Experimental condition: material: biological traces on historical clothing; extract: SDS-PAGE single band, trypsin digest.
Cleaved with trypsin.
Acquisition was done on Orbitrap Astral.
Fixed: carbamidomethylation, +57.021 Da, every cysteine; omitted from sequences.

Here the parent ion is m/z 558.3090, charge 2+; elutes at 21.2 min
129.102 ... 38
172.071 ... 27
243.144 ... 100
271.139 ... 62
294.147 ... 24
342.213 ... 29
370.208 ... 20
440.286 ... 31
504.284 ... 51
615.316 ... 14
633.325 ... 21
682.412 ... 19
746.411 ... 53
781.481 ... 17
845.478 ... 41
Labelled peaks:
  294.147 y2 +M[+15.9949]K
  504.284 y4 +PI
  633.325 y5 +E
  746.411 y6 +L
  845.478 y7 +V
  172.071 b3 +GGG
  271.139 b4 +V
  370.208 b5 +V
  129.102 y1-H2O
  440.286 y4-CH4SO
  615.316 y5-H2O
  682.412 y6-CH4SO
  781.481 y7-CH4SO
  243.144 a4
  342.213 a5
Top candidate: GGGVVLEPIM[+15.9949]K
Confidence: very strong
Elemental formula: C49H86N12O15S | Share of listed intensity explained: 100% | Cleavages seen: 6 of 10 | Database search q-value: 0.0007